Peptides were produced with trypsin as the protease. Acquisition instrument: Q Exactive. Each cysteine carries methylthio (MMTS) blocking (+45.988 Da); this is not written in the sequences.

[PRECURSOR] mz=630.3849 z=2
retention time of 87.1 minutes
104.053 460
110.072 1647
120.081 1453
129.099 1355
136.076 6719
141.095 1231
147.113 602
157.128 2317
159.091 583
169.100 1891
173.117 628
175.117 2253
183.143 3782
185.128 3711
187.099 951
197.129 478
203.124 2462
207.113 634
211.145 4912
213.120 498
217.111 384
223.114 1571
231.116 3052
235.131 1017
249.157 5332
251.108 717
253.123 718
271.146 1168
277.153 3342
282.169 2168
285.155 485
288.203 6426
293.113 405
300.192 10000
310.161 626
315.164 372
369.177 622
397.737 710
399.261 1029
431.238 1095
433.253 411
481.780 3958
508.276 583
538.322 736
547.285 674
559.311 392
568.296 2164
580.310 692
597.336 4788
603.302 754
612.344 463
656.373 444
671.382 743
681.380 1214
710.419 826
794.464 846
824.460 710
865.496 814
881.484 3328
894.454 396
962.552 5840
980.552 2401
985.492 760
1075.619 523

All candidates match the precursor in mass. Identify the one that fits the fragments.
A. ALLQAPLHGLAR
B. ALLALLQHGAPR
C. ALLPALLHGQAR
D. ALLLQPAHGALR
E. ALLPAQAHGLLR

Pick C, ALLPALLHGQAR. Count the b and y ions that match: 6 for A, 6 for B, 13 for C, 7 for D and 11 for E.

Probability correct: 99%
Interpreted peaks: 110.072 imm H; 175.117 y1; 185.128 b2; 397.737 y7²⁺; 431.238 y4; 433.253 y8²⁺; 481.780 y9²⁺; 538.322 y10²⁺; 568.296 y5; 681.380 y6; 794.464 y7; 865.496 y8; 962.552 y9; 1075.619 y10